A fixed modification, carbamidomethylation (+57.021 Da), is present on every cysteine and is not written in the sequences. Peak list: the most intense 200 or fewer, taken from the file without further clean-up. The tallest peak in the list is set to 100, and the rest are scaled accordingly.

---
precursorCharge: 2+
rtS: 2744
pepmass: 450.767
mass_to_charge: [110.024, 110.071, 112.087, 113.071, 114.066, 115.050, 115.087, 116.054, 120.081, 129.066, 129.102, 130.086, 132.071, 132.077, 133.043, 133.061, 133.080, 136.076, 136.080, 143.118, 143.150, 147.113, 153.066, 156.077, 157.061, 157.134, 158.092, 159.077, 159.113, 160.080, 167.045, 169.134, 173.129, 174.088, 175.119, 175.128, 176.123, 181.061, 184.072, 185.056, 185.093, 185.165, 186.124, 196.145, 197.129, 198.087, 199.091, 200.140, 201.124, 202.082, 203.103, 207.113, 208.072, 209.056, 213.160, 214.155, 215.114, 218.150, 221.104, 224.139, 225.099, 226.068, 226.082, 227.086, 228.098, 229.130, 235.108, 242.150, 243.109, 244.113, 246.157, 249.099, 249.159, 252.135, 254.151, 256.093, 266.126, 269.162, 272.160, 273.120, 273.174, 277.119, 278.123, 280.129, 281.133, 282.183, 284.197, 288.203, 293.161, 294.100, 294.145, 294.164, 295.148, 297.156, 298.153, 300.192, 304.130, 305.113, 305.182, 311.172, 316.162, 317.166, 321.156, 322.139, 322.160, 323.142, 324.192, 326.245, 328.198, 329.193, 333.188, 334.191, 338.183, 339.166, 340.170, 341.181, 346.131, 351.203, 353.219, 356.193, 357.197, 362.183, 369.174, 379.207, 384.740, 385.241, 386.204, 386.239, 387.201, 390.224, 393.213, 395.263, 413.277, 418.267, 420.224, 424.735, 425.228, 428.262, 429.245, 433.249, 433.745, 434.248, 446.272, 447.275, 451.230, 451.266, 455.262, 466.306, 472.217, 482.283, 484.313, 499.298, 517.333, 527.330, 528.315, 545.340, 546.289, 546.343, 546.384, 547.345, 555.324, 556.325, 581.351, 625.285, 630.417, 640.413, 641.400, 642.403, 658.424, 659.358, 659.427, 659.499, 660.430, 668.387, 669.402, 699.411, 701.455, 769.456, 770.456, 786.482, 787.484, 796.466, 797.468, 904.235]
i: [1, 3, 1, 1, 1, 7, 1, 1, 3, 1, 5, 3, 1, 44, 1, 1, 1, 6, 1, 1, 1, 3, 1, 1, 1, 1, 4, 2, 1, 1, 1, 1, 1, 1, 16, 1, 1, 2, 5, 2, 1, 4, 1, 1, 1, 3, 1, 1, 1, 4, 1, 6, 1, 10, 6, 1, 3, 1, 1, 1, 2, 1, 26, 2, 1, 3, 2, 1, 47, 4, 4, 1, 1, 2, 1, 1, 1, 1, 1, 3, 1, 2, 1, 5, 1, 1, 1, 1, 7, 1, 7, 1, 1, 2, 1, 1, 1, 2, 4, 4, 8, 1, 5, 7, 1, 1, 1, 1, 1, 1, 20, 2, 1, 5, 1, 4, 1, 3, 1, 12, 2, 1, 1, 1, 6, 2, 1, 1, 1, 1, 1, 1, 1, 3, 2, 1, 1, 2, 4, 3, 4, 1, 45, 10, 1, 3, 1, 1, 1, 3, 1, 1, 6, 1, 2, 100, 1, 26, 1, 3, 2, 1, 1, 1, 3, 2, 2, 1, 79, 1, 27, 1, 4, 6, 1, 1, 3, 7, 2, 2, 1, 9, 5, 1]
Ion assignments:
175.119 → y1+
246.157 → y2+
333.188 → y3+
446.272 → y4+
545.340 → y5+
273.174 → y5++
658.424 → y6+
786.482 → y7+
243.109 → b2+
356.193 → b3+
455.262 → b4+
158.092 → y1-NH3+
229.130 → y2-NH3+
316.162 → y3-NH3+
428.262 → y4-H2O+
429.245 → y4-NH3+
527.330 → y5-H2O+
528.315 → y5-NH3+
640.413 → y6-H2O+
641.400 → y6-NH3+
769.456 → y7-NH3+
384.740 → y7-H2O++
225.099 → b2-H2O+
226.082 → b2-NH3+
338.183 → b3-H2O+
339.166 → b3-NH3+
215.114 → a2+
328.198 → a3+
159.077 → SA internal
173.129 → LS-CO internal
185.165 → IV-CO internal
201.124 → LS internal
213.160 → IV internal
214.155 → QI-CO internal
242.150 → QI internal
254.151 → LSA-H2O internal
272.160 → LSA internal
282.183 → VLS-H2O internal
300.192 → VLS internal
326.245 → IVL internal
413.277 → IVLS internal
112.087 → imm. R-NH3
160.080 → SA internal iso1
176.123 → y1+ iso1
227.086 → b2-NH3+ iso1
244.113 → b2+ iso1
317.166 → y3-NH3+ iso1
334.191 → y3+ iso1
340.170 → b3-NH3+ iso1
357.197 → b3+ iso1
385.241 → y7-H2O++ iso1
447.275 → y4+ iso1
546.343 → y5+ iso1
547.345 → y5+ iso2
642.403 → y6-NH3+ iso1
659.427 → y6+ iso1
660.430 → y6+ iso2
770.456 → y7-NH3+ iso1
787.484 → y7+ iso1
Candidates:
#1 NQIVLSAR, probability 0.99
Mods: none
Protein match: 2-isopropylmalate synthase (leuA, A0A857DJ76)
Order not shown by the fragments: none

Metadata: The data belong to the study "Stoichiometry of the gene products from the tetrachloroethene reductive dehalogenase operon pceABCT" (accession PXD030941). The sample was taken from Dehalobacter restrictus. Proteolysis: trypsin. The measurements used Orbitrap Exploris 480 as the mass spectrometer and HCD for fragmentation.